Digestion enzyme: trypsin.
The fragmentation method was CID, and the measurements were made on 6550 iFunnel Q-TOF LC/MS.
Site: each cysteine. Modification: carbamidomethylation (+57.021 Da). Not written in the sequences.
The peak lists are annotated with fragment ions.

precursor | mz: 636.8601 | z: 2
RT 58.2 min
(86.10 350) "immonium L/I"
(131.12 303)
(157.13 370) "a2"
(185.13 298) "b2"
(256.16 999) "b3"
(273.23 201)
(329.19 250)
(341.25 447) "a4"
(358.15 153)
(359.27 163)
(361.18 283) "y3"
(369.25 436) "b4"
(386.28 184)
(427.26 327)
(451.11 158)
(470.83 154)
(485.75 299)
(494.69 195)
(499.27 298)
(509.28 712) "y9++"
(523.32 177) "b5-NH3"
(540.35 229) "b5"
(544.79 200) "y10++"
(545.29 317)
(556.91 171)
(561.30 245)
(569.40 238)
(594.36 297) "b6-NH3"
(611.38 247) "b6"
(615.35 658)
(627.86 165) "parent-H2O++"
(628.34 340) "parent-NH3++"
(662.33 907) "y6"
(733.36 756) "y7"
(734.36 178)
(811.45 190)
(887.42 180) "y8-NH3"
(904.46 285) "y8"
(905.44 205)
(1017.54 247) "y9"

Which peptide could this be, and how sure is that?
IAALK(+43.01)APGFGER
Posterior probability: 0.90

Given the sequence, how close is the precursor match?
Calc. m/z 636.8566, error +5.5 ppm.

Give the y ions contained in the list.
y3, y6, y7, y8, y9 and y10.